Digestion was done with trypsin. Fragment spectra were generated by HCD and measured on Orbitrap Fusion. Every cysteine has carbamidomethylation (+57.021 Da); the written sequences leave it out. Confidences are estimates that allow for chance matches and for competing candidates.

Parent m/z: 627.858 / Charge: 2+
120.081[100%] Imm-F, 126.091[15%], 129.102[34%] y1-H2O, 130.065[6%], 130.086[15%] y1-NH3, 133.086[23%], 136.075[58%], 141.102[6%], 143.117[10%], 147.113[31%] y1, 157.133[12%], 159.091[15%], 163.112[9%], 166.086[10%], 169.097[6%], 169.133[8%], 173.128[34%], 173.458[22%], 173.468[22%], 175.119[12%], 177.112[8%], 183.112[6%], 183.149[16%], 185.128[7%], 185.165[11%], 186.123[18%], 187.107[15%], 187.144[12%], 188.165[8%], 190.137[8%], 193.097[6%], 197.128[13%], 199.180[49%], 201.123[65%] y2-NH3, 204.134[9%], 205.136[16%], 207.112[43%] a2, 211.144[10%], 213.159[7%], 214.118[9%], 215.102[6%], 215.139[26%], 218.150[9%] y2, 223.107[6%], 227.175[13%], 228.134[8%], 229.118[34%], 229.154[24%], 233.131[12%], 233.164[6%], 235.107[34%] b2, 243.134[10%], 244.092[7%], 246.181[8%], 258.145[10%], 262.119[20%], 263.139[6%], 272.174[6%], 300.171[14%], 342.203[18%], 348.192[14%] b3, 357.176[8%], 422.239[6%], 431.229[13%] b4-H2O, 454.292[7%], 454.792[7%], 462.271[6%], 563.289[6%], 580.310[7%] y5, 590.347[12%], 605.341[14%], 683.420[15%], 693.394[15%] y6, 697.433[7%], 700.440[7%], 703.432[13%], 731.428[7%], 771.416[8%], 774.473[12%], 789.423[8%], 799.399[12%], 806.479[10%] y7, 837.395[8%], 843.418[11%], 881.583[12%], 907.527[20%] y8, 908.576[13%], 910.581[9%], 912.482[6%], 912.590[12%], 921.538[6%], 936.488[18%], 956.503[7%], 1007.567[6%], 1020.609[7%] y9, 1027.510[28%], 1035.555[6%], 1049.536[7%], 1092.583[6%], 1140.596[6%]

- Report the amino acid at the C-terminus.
  K, that is, lysine.

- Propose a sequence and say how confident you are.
  1) SFITIINTFAK	0.99

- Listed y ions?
  y1, y2, y5, y6, y7, y8 and y9.